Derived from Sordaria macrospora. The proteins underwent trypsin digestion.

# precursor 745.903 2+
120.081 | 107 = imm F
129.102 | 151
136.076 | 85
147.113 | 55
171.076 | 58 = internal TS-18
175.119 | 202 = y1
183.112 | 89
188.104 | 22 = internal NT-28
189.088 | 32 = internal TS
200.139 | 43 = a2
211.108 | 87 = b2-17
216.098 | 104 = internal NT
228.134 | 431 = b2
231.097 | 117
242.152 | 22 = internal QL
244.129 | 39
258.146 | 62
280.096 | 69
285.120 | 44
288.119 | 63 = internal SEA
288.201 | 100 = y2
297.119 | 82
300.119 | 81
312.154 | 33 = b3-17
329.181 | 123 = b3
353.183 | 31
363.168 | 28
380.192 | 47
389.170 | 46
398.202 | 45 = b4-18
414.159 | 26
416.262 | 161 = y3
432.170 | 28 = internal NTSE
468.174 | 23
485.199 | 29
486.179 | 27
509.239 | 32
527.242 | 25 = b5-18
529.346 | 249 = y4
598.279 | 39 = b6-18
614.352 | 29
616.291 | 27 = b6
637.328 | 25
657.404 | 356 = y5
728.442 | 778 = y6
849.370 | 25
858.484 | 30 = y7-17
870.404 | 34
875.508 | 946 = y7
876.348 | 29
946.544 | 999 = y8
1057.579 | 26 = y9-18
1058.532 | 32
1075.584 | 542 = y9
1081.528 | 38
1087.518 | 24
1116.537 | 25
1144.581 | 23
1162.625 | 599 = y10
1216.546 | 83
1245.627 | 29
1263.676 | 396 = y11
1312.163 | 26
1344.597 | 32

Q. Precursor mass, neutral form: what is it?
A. 1489.791 Da, found by subtracting 1.00728 from the m/z and multiplying the difference by 2.

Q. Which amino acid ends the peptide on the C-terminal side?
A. R, that is, arginine.

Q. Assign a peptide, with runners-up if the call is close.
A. LNTSEAFAQLQIR, confident